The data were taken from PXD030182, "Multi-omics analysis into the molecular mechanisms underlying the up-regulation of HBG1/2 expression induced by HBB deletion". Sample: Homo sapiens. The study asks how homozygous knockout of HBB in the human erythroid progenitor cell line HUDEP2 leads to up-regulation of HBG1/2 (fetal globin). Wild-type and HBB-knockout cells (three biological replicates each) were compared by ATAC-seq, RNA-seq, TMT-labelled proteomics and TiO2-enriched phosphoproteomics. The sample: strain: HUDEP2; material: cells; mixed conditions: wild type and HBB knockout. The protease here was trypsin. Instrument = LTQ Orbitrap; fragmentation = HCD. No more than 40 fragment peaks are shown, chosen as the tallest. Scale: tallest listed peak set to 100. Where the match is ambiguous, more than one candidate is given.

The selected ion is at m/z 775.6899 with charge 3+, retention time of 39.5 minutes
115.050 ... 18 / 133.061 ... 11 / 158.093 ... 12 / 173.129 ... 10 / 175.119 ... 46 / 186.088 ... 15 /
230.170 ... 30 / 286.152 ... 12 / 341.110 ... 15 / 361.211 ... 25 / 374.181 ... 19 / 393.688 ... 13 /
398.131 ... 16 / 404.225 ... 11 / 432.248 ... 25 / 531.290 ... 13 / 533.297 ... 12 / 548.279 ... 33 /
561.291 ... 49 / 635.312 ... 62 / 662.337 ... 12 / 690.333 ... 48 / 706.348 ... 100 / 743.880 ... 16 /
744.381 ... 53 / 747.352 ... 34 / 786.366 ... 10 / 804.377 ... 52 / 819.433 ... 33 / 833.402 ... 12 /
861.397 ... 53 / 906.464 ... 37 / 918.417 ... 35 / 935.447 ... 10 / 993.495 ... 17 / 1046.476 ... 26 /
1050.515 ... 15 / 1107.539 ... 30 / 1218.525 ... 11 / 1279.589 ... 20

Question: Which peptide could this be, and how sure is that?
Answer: (tmt)-MAEEGGGGQGDGGSSLASGSTQR, probability 99%

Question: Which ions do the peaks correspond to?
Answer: 175.12: y1 +R | 404.23: y3 +TQ | 548.28: y5 +GS | 635.31: y6 +S | 706.35: y7 +A | 819.43: y8 +L | 906.46: y9 +S | 993.50: y10 +S | 1050.52: y11 +G | 1107.54: y12 +G | 1279.59: y14 +GD | 361.21: b1 +(tmt)-M | 432.25: b2 +A | 561.29: b3 +E | 690.33: b4 +E | 747.35: b5 +G | 804.38: b6 +G | 861.40: b7 +G | 918.42: b8 +G | 1046.48: b9 +Q | 1218.53: b11 +GD | 158.09: y1-NH3 | 286.15: y2-NH3 | 786.37: b6-H2O | 533.30: a3 | 662.34: a4 | 833.40: a7 | 115.05: int(GG) | 186.09: int(GQ) | 230.17: whole tag

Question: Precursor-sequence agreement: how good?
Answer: Against the calculated m/z of 775.6907, the error is -1.0 ppm.

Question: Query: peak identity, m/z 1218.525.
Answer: The peak at m/z 1218.525 comes from b11, that is, the first 11 residues (MAEEGGGGQGD), charge 1+.